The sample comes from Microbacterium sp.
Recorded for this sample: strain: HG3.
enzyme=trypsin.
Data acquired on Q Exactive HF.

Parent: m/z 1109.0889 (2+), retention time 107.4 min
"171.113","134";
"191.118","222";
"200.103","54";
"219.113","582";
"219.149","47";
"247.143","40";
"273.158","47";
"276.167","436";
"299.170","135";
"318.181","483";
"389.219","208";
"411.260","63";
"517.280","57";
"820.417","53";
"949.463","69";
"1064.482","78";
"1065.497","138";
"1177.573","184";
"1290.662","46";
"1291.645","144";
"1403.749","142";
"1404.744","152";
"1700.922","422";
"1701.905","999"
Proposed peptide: AFVAQPSILILDEATSAVDTR [confident]
Modifications: none | Observed mass: 2216.163 Da | Residues whose order the peaks leave open: A1-F2, P6-I8, A14-D19, T20-R21
Peak assignments:
"171.113","134" <int(VA)>;
"191.118","222" <a2>;
"200.103","54" <int(AQ)>;
"219.113","582" <b2>;
"219.149","47" <int(FV-CO)>;
"247.143","40" <int(FV)>;
"273.158","47" <?>;
"276.167","436" <y2>;
"299.170","135" <int(VAQ)>;
"318.181","483" <b3>;
"389.219","208" <b4>;
"411.260","63" <int(PSIL)>;
"517.280","57" <b5>;
"820.417","53" <y8>;
"949.463","69" <y9>;
"1064.482","78" <y10>;
"1065.497","138" <?>;
"1177.573","184" <y11>;
"1290.662","46" <y12>;
"1291.645","144" <?>;
"1403.749","142" <y13>;
"1404.744","152" <y13 isotope>;
"1700.922","422" <y16>;
"1701.905","999" <?>